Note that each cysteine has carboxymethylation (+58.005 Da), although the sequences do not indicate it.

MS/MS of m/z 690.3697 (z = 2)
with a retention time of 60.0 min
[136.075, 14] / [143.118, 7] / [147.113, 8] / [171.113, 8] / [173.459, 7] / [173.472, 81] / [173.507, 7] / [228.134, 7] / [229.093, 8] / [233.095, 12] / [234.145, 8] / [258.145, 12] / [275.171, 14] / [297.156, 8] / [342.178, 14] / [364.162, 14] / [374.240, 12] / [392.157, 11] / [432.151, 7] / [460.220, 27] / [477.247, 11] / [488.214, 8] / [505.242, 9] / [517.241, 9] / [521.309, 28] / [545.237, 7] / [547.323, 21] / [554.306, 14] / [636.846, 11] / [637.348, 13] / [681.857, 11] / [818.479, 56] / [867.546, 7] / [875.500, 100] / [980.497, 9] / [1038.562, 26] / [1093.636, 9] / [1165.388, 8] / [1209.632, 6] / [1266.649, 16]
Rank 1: IGGNYGPTVFVQK
Certainty: high
Modifications: none; Elemental formula: C64H98N16O18; Precursor mass error: +0.3 ppm; Explained intensity: 59%; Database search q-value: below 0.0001; Protein: Branched-chain-amino-acid aminotransferase, mitochondrial (BCAT2, A0A8D1P2D0); Residues: 436-448; Taxon: Sus scrofa
Peaks accounted for: 136.075 Imm-Y; 143.118 a(2); 147.113 y(1); 171.113 b(2); 228.134 b(3); 229.093 GGN internal; 258.145 y(2)-17; 275.171 y(2); 342.178 b(4); 374.240 y(3); 392.157 GGNY internal; 477.247 a(5); 488.214 b(5)-17; 505.242 b(5); 521.309 y(4); 545.237 b(6)-17; 681.857 p-17^2+; 818.479 y(7); 875.500 y(8); 1038.562 y(9); 1209.632 y(11); 1266.649 y(12)

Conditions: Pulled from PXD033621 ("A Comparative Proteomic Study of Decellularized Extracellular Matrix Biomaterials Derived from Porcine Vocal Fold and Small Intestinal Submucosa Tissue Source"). Origin (species): Sus scrofa. Sample conditions: material: vocal fold; treatment: decellularized. The digesting enzyme was trypsin. These spectra were measured on Orbitrap Fusion.